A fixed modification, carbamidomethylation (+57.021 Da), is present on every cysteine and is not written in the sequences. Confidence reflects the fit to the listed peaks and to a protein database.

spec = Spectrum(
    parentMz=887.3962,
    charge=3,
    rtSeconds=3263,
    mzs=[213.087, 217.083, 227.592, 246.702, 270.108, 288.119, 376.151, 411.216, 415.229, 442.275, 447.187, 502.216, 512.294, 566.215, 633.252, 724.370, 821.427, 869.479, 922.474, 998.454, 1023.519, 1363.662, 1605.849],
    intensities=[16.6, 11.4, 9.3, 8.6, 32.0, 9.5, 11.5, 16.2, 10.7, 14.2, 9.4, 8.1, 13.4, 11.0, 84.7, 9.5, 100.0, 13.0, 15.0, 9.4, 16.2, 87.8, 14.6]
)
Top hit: ASEYDVPDYAADPDGATTPPDSHIR (fairly confident, 90%)
Formula: C114H166N30O44
Matched intensity: 85%
Protein's organism: Paracoccus denitrificans
Order not shown by the fragments: A1-E3, Y4-D5, P7-D12, P13-A16, P20-D21, S22-R25
Labelled peaks: y4 = 512.294; y6 = 724.370; y7 = 821.427; y7^2 = 411.216; y8 = 922.474; y9 = 1023.519; y13 = 1363.662; y19^2 = 998.454; b3 = 288.119; b5 = 566.215; b3-H2O = 270.108; internal PD = 213.087; internal SE = 217.083; internal PDY = 376.151; internal PDYA = 447.187; internal PDYAAD = 633.252

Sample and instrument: The sample was prepared from Paracoccus denitrificans PD1222. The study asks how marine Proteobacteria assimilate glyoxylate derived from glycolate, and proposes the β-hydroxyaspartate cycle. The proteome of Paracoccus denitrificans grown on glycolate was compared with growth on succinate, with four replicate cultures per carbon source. Sample conditions: strain: PD1222; material: cells; time: mid-exponential phase; extract: SDS lysate, tryptic peptides (SP3). The proteins underwent trypsin digestion. Acquisition was done on Q Exactive.